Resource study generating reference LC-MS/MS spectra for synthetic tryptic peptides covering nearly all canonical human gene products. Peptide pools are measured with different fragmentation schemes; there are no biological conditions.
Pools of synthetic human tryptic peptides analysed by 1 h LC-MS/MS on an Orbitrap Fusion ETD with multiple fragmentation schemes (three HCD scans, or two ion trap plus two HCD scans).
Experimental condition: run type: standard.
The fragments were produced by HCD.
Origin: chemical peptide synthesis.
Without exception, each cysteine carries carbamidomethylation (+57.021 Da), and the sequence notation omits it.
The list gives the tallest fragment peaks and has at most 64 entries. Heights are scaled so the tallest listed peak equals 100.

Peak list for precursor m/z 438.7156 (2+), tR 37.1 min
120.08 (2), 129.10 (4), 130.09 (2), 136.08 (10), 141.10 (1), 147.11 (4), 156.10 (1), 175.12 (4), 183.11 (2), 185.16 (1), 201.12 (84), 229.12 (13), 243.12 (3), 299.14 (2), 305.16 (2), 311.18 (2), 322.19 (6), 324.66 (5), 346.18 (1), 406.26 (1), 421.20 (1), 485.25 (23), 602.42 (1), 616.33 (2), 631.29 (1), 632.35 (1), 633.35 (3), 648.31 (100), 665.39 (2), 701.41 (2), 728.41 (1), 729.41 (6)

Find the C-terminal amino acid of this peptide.
Residue: arginine (R).

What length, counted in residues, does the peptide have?
It has 6 residues.

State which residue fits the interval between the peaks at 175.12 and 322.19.
The gap equals 147.07 and corresponds to phenylalanine (F), which has a residue mass of 147.07.

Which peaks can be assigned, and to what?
[(648.31, "y4"), (201.12, "a2"), (485.25, "y3"), (229.12, "b2"), (136.08, "imm Y"), (322.19, "y2"), (324.66, "y4^2+"), (175.12, "y1"), (305.16, "y2-17"), (120.08, "imm F"), (631.29, "y4-17")]

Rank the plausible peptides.
DIYYFR
Confidence: 90%